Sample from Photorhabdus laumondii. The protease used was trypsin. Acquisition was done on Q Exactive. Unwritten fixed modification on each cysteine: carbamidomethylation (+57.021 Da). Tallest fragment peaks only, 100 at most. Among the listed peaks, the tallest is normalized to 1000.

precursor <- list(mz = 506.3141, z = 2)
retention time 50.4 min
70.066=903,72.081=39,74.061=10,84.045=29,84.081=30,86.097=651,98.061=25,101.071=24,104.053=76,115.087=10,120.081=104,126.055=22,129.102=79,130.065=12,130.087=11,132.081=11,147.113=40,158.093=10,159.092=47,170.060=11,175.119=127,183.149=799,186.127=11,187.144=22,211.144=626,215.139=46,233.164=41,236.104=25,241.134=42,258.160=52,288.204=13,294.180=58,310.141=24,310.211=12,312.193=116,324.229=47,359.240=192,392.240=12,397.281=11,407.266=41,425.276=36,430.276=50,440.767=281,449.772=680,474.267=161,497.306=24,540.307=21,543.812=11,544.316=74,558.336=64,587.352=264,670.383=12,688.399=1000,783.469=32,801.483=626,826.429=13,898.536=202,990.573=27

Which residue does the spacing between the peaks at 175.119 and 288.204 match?
The match is leucine or isoleucine (L/I): gap 113.085, residue mass 113.084.

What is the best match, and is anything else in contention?
1. LPLTIDALR | very strong, 99%

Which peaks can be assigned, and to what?
imm P at 70.066, imm T at 74.061, imm L/I at 86.097, y1-NH3 at 158.093, y1 at 175.119, a2 at 183.149, int(LT-CO) at 187.144, b2 at 211.144, int(LT) at 215.139, y2 at 288.204, y5++ at 294.180, int(PLT) at 312.193, b3 at 324.229, y3 at 359.240, y7-H2O++ at 392.240, a4 at 397.281, b4-H2O at 407.266, b4 at 425.276, y8-H2O++ at 440.767, y8++ at 449.772, y4 at 474.267, prec-H2O++ at 497.306, int(PLTID) at 540.307, y5 at 587.352, y6-H2O at 670.383, y6 at 688.399, y7-H2O at 783.469, y7 at 801.483, y8 at 898.536